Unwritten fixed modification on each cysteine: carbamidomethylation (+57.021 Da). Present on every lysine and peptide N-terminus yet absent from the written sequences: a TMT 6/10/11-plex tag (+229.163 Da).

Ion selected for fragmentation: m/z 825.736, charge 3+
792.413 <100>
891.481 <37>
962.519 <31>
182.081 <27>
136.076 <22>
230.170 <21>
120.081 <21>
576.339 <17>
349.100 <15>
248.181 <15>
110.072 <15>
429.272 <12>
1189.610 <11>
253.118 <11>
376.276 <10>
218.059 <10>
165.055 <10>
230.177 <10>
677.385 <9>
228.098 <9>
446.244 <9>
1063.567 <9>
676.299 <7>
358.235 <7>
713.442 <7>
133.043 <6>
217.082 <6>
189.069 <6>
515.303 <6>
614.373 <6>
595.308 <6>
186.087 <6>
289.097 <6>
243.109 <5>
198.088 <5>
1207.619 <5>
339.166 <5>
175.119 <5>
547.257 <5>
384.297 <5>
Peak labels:
ion	m/z
y(1)	182.081
y(2)	253.118
b(1)	358.235
b(2)	429.272
b(3)	576.339
b(4)	677.385
b(5)	792.413
b(6)	891.481
b(7)	962.519
b(8)	1063.567
b(10)	1207.619
b(10)-H2O	1189.610
internal GQ	186.087
internal GM	189.069
internal TD	217.082
internal CG	218.059
internal GQG	243.109
internal ACG	289.097
internal CGM	349.100
F immonium	120.081
C(cam) immonium	133.043
Y immonium	136.076
cleaved tag	230.170
Assignment: QAFTDVATGSLGQGLGAACGMAY
Confidence: 0.99
Mods: only the fixed ones
Molecular formula: C103[13C]4H168N27[15N]O35S2
Monoisotopic mass: 2474.1773 Da
Cleavages seen: 11 of 22
Protein: Transketolase (TKT, P29401)
Precursor neutral mass: 2474.186 Da

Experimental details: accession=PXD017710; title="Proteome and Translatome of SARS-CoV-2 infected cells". Source species: Homo sapiens. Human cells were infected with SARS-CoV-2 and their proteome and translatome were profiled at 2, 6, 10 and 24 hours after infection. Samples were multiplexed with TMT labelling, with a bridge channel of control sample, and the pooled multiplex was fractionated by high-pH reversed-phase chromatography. The sample: run type: fraction series; material: cells; fraction: 5. The protease used was trypsin. Mass spectrometer: Q Exactive HF. Fragmentation method: HCD.